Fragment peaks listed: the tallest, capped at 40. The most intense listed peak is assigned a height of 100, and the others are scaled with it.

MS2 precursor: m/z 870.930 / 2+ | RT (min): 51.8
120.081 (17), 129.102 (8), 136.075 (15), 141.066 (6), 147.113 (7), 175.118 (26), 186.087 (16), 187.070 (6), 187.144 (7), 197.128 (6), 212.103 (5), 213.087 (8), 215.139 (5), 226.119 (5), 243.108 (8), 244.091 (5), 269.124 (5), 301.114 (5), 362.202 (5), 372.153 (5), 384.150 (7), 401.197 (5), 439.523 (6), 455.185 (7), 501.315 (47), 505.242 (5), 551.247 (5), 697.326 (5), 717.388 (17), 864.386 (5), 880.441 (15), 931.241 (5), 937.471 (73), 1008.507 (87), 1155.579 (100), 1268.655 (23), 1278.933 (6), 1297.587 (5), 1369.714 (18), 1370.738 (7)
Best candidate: ADGQTLFAGYTDNLVR
Confidence: 99%
Molecular formula: C76H117N21O26 | Backbone bonds with an ion: 11 of 15 | Protein: Small ribosomal subunit protein RACK1 (RACK1, P63244) | Residues: 293-308 | Organism: Homo sapiens
Fragment ions: 120.08 = immonium F, 136.08 = immonium Y, 175.12 = y1, 186.09 = internal GQ, 187.07 = b2, 187.14 = internal TL-28, 197.13 = internal TL-18, 215.14 = internal TL, 244.09 = b3, 301.11 = internal DGQ, 372.15 = b4, 455.19 = b5-18, 501.32 = y4, 717.39 = y6, 880.44 = y7, 937.47 = y8, 1008.51 = y9, 1155.58 = y10, 1268.66 = y11, 1369.71 = y12

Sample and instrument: Sampled organism(s): Homo sapiens. The fragments were produced by HCD.